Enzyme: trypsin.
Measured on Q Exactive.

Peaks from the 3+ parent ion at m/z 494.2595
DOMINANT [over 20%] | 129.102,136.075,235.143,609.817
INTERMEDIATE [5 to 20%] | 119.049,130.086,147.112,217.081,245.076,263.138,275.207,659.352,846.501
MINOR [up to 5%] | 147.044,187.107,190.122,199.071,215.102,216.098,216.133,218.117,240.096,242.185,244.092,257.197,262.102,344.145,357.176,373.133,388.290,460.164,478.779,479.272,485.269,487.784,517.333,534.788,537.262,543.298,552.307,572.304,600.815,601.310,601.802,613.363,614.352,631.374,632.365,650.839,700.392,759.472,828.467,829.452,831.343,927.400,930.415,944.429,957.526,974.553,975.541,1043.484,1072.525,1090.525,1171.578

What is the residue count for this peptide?
It contains 12 residues.

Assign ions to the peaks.
147.11,y1
275.21,y2
388.29,y3
517.33,y4
631.37,y5
759.47,y6
846.50,y7
974.55,y8
487.78,y8^2
552.31,y9^2
609.82,y10^2
659.35,y11^2
263.14,b2
129.10,y1-H2O
130.09,y1-NH3
257.20,y2-H2O
613.36,y5-H2O
614.35,y5-NH3
957.53,y8-NH3
478.78,y8-H2O^2
479.27,y8-NH3^2
543.30,y9-H2O^2
600.82,y10-H2O^2
601.31,y10-NH3^2
650.84,y11-NH3^2
235.14,a2
187.11,int. VD-CO
215.10,int. VD
216.10,int. QS
216.13,int. SK
217.08,int. DE-CO
242.19,int. LK
244.09,int. NE
245.08,int. DE
344.15,int. VDE
357.18,int. NEL
373.13,int. DEQ
460.16,int. DEQS
485.27,int. KNEL
136.08,imm. Y

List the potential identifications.
YVDEQSKNELKK [secure, 99%]

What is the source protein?
Small ribosomal subunit protein uS9A (RPS16A, P0CX51), residues 96 to 107.

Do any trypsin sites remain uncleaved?
The number of missed sites is 2: after K7 and K11.